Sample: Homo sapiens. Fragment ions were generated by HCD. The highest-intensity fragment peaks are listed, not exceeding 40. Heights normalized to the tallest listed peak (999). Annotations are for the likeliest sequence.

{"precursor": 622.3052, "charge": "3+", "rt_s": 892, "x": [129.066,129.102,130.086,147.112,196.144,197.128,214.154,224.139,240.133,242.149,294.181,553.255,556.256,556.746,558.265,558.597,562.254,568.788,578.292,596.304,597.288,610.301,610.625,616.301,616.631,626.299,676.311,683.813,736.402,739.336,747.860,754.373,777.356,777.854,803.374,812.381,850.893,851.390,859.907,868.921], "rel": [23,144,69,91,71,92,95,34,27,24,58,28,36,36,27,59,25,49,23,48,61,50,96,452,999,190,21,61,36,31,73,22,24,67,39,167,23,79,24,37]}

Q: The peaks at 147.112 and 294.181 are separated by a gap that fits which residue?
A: With a residue mass of 147.068, phenylalanine (F) matches the gap of 147.069.

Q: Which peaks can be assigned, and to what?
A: {"129.10": "y1-H2O", "130.09": "y1-NH3", "147.11": "y1", "214.15": "a2", "224.14": "b2-H2O", "240.13": "y4^2", "242.15": "b2", "294.18": "y2", "556.26": "b9-H2O^2", "556.75": "b9-NH3^2", "568.79": "y9^2", "596.30": "b5-H2O", "597.29": "b5-NH3", "616.30": "parent-H2O^3", "616.63": "parent-NH3^3", "626.30": "y10^2", "683.81": "y11^2", "736.40": "y6", "747.86": "y12^2", "777.36": "b13-H2O^2", "777.85": "b13-NH3^2", "803.37": "y13-H2O^2", "812.38": "y13^2", "850.89": "b14-H2O^2", "851.39": "b14-NH3^2", "859.91": "b14^2", "868.92": "y14^2"}

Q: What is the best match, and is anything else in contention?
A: QIEKDDREDKENAFK
Confidence: 0.99
Also possible: none

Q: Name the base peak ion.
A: It is parent-NH3^3 at m/z 616.631: the whole peptide after loss of ammonia.

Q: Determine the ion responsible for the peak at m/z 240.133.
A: m/z 240.133 is assigned as y4^2, that is, the last 4 residues (NAFK), charge 2+.